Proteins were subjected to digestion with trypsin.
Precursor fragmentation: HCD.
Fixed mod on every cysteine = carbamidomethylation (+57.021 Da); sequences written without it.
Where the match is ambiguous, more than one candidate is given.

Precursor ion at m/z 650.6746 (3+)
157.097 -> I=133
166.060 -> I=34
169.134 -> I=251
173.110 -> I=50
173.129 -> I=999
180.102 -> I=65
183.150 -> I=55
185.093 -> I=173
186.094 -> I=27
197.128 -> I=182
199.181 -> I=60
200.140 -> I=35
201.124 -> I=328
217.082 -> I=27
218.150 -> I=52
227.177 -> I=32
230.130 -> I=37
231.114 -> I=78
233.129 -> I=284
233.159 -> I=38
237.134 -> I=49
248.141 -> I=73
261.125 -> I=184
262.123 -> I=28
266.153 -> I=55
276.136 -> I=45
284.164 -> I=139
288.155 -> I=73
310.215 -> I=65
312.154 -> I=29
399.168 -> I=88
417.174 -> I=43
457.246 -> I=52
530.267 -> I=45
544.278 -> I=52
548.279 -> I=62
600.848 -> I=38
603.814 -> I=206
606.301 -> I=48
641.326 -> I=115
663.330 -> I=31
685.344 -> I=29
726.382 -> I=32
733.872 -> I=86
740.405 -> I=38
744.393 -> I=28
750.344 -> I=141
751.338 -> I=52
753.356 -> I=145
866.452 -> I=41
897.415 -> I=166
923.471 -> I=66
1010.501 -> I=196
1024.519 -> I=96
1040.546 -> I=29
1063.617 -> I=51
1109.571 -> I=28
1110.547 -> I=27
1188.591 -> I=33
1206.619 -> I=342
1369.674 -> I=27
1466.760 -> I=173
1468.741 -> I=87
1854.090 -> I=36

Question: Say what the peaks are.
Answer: SP-CO internal 157.097, PV-CO internal 169.134, a2 173.129, SP internal 185.093, PV internal 197.128, b2 201.124, DT internal 217.082, PY-CO internal 233.129, PY internal 261.125, b3 288.155, PVL internal 310.215, PVPY internal 457.246, y4-H2O 530.267, y4 548.279, y10++ 603.814, y11++ 685.344, b7-H2O 726.382, y12++ 733.872, b7 744.393, y6 750.344, y15-H2O++ 866.452, y7 897.415, y8 1010.501, y9 1109.571, y10-H2O 1188.591, y10 1206.619, y11 1369.674, y12 1466.760

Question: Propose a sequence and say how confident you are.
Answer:
1. TVSPVPYPVLFSDTYHK: 99%

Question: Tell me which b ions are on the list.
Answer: b2, b3 and b7.